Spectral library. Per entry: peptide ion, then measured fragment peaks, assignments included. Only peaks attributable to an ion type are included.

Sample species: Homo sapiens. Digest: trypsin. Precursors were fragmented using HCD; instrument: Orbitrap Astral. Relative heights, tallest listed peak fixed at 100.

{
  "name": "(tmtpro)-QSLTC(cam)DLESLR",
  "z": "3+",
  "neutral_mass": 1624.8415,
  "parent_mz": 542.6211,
  "productMz": [520.3040, 617.3593, 433.2714, 633.3887, 732.3848, 375.2354, 504.2762, 175.1188, 993.4617, 502.2951, 892.4178, 377.1125, 605.3931, 734.4372, 276.0648, 201.1235, 173.1283, 492.3097, 716.4265, 536.6164, 358.2076, 271.1757, 288.2022, 615.3801, 305.2125, 405.2822, 894.4662],
  "int": [100, 51, 47, 46, 44, 41, 39, 36, 36, 34, 31, 17, 16, 16, 16, 13, 13, 13, 11, 9, 9, 8, 8, 7, 7, 6, 6],
  "label": ["b2", "y5", "b1", "b3", "y6", "y3", "y4", "y1", "y8", "b2-H2O", "y7", "internal TC(cam)D", "a3", "b4", "internal C(cam)D", "internal SL", "internal SL-CO", "a2", "b4-H2O", "precursor-H2O 3+", "y3-NH3", "y2-NH3", "y2", "b3-H2O", "intact tag", "a1", "b5"]
}
Est. probability: 99%

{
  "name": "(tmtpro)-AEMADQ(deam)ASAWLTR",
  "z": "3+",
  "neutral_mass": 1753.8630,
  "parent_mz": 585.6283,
  "productMz": [575.3275, 733.3986, 636.3328, 707.3728, 822.3991, 159.0910, 505.2941, 467.2496, 175.1176, 689.3588, 524.7645, 1048.5099, 804.4331, 276.1688, 646.3677],
  "int": [100, 78, 74, 51, 49, 47, 44, 37, 35, 30, 24, 22, 21, 20, 19],
  "label": ["y4", "y6", "b3", "b4", "b5", "imm. W", "b2", "y8 2+", "y1", "b4-H2O", "y9 2+", "y9", "y7", "y2", "y5"]
}
Est. probability: 98%

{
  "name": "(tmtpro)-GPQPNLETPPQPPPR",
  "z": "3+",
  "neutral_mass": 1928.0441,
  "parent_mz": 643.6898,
  "productMz": [587.3470, 788.4406, 466.2782, 362.2360, 889.4882, 212.1020, 691.3895, 1018.5346, 352.1968, 1000.5266, 559.3563, 226.1174, 175.1185, 233.6410, 305.2156, 369.2266, 798.4456, 1040.5615, 346.1958, 781.4176, 195.1148],
  "int": [100, 75, 70, 64, 45, 43, 36, 30, 14, 14, 14, 14, 13, 13, 12, 11, 10, 9, 9, 9, 8],
  "label": ["b3", "y7", "y4", "b1", "y8", "internal PN", "y6", "y9", "y3-NH3", "y9-H2O", "a3", "internal PQ", "y1", "y4 2+", "intact tag", "y3", "b5", "b7", "y6 2+", "b5-NH3", "internal PP"]
}
Est. probability: 99%